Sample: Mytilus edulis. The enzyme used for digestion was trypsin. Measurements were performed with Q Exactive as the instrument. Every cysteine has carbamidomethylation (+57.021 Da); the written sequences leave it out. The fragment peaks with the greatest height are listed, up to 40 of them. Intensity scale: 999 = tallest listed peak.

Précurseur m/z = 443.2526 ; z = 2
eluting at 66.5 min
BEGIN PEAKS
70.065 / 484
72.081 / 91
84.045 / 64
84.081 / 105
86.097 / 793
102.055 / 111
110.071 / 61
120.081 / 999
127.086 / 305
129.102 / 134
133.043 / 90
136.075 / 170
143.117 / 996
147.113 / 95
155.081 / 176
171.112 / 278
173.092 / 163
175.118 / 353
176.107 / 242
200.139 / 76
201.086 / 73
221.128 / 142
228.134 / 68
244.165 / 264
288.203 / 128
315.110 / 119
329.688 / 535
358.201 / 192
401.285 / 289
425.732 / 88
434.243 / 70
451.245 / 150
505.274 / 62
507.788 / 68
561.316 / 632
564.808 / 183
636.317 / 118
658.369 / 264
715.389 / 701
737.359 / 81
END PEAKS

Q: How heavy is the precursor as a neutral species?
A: 884.491 Da. Working: subtract the proton mass 1.00728 from the m/z, then multiply by 2.

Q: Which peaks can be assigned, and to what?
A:
| m/z | ion |
|---|---|
| 175.118 | y1 |
| 288.203 | y2 |
| 401.285 | y3 |
| 561.316 | y4 |
| 658.369 | y5 |
| 329.688 | y5++ |
| 715.389 | y6 |
| 358.201 | y6++ |
| 171.112 | b2 |
| 228.134 | b3 |
| 143.117 | a2 |
| 200.139 | a3 |
| 434.243 | precursor-H2O++ |
| 127.086 | int(GP-CO) |
| 155.081 | int(GP) |
| 315.110 | int(GPC) |
| 70.065 | immonium P |
| 86.097 | immonium L/I |
| 133.043 | immonium C(cam) |

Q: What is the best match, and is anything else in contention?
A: GLGPCLLR [very strong]

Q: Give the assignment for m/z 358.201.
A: m/z 358.201 corresponds to y6++, i.e. the last 6 residues (GPCLLR), charge 2+.

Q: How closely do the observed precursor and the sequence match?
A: Using the theoretical m/z of 443.2524, one obtains an error of +0.5 ppm.

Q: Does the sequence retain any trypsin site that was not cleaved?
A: None were missed.